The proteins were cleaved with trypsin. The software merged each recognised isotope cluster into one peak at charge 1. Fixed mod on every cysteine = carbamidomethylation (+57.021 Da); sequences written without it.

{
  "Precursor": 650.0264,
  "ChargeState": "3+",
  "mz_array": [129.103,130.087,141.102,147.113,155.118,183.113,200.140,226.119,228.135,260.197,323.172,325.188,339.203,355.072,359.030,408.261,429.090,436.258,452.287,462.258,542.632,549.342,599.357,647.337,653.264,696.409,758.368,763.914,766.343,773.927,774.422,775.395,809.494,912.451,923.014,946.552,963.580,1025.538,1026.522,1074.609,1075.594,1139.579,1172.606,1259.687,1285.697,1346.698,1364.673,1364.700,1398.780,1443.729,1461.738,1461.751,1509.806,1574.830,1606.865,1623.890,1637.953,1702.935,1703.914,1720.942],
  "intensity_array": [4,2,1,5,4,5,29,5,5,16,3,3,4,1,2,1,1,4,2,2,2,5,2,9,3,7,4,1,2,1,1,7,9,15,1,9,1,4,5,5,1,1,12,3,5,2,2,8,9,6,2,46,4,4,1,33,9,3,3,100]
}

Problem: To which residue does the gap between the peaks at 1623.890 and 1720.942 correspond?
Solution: A residue mass of 97.053, that of proline (P), matches the observed gap of 97.052.

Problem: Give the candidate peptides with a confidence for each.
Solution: NLPPQLLFIHQGQSDIK
Reliability: secure

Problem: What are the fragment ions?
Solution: {"129.103": "y1-H2O", "130.087": "y1-NH3", "147.113": "y1", "200.140": "a2", "226.119": "internal PQ", "228.135": "b2", "260.197": "y2", "323.172": "internal PPQ", "325.188": "b3", "339.203": "internal PQL", "436.258": "internal LPPQ", "452.287": "internal PQLL", "462.258": "y4", "549.342": "internal PPQLL", "599.357": "internal PQLLF", "647.337": "y6", "696.409": "internal PPQLLF", "758.368": "y7-NH3", "763.914": "y13 2+", "775.395": "y7", "912.451": "y8", "1025.538": "y9", "1172.606": "y10", "1285.697": "y11", "1398.780": "y12", "1509.806": "y13-NH3", "1606.865": "y14-NH3", "1623.890": "y14", "1702.935": "y15-H2O", "1703.914": "y15-NH3", "1720.942": "y15"}

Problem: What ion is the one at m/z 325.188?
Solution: The peak at m/z 325.188 is the ion b3, which here means the first 3 residues (NLP), charge 1+.

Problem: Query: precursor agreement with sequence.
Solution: The calculated m/z is 650.0265, so the error is -0.2 ppm.

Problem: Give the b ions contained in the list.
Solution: b2 and b3.